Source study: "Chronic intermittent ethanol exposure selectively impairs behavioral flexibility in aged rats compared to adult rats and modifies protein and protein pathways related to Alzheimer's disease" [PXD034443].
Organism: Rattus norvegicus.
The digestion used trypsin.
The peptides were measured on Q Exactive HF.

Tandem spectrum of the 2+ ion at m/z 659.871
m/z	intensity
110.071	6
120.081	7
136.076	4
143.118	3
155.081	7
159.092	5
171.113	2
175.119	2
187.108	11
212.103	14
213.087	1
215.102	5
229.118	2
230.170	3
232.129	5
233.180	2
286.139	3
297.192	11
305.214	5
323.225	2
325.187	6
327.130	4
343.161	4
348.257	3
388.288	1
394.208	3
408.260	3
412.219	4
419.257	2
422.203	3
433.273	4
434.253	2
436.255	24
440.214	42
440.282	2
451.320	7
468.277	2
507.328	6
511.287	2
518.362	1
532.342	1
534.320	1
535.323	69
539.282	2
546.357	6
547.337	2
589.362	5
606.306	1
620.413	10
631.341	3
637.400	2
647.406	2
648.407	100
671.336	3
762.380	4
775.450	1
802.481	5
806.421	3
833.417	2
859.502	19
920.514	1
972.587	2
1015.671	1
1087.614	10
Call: [TMTpro]-MVIPGGIDVN (almost certain, 99%)
PTMs: a TMTpro tag on the N-terminus
Molecular formula: C52[13C]7H100N12[15N]2O17S
Calculated monoisotopic mass: 1317.7287 Da
Matched intensity: 73%
Cleavages seen: 7 of 9
From protein: Dihydropyrimidinase-related protein 1 (Crmp1, Q62950)
Location: 64-73
Organism: Rattus norvegicus
Neutral mass: 1317.727 Da
Peptide ends: one end was not made by the enzyme
Stretches of unproven order: P4-G5, V9-N10
Peaks accounted for:
648.407	b3
535.323	b2
440.214	int(PGGID)
436.255	b1
859.502	b6
212.103	int(PGG)
1087.614	b8
620.413	a3
155.081	int(PG)
325.187	int(IPGG)
507.328	a2
802.481	b5
305.214	whole tag
232.129	y2
215.102	y2-17
343.161	int(GGID)
408.260	a1
671.336	y7
143.118	int(GI-28)
286.139	int(GID)
229.118	int(ID)
972.587	b7
539.282	int(PGGIDV)
171.113	int(GI)